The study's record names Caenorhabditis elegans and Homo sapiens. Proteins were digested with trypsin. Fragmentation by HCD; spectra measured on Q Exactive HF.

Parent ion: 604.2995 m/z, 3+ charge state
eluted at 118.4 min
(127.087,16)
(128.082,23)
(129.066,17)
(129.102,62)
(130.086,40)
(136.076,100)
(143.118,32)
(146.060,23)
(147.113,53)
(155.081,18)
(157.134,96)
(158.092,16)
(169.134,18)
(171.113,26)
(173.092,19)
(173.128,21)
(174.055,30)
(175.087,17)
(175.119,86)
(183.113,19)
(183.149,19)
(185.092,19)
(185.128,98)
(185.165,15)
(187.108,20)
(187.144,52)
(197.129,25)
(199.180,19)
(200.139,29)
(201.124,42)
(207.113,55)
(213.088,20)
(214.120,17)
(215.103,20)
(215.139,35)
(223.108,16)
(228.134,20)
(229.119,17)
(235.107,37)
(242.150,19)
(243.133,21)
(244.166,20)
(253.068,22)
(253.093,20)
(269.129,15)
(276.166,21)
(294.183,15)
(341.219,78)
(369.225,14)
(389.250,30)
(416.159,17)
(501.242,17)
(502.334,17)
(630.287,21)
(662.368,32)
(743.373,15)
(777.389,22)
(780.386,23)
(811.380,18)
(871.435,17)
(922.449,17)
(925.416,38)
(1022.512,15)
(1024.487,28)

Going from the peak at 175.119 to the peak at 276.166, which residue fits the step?
The two peaks differ by 101.047; this matches threonine (T), residue mass 101.048.

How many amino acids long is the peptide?
Residue count: 14.

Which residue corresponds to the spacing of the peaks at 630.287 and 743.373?
Difference 113.086, in line with leucine or isoleucine (L/I) (residue mass 113.084).

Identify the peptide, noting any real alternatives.
TIDHYLQYDC[+57.0215]LLTR
Confidence: 0.99

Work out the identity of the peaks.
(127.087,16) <n/a>
(128.082,23) <n/a>
(129.066,17) <n/a>
(129.102,62) <n/a>
(130.086,40) <n/a>
(136.076,100) <immonium Y>
(143.118,32) <n/a>
(146.060,23) <n/a>
(147.113,53) <n/a>
(155.081,18) <n/a>
(157.134,96) <n/a>
(158.092,16) <y1-NH3>
(169.134,18) <n/a>
(171.113,26) <n/a>
(173.092,19) <n/a>
(173.128,21) <n/a>
(174.055,30) <n/a>
(175.087,17) <n/a>
(175.119,86) <y1>
(183.113,19) <n/a>
(183.149,19) <n/a>
(185.092,19) <n/a>
(185.128,98) <n/a>
(185.165,15) <n/a>
(187.108,20) <n/a>
(187.144,52) <a2>
(197.129,25) <b2-H2O>
(199.180,19) <n/a>
(200.139,29) <n/a>
(201.124,42) <n/a>
(207.113,55) <n/a>
(213.088,20) <n/a>
(214.120,17) <n/a>
(215.103,20) <n/a>
(215.139,35) <b2>
(223.108,16) <n/a>
(228.134,20) <n/a>
(229.119,17) <n/a>
(235.107,37) <n/a>
(242.150,19) <n/a>
(243.133,21) <n/a>
(244.166,20) <n/a>
(253.068,22) <n/a>
(253.093,20) <n/a>
(269.129,15) <n/a>
(276.166,21) <y2>
(294.183,15) <n/a>
(341.219,78) <n/a>
(369.225,14) <n/a>
(389.250,30) <y3>
(416.159,17) <int DHY>
(501.242,17) <n/a>
(502.334,17) <y4>
(630.287,21) <b5>
(662.368,32) <y5>
(743.373,15) <b6>
(777.389,22) <y6>
(780.386,23) <n/a>
(811.380,18) <n/a>
(871.435,17) <b7>
(922.449,17) <y7-H2O>
(925.416,38) <n/a>
(1022.512,15) <n/a>
(1024.487,28) <n/a>
Likely interfering peptide: ALVNYFYYR [z=2] - b2 185.128, y3 501.242, y5 811.380, y6 925.416, y7 1024.487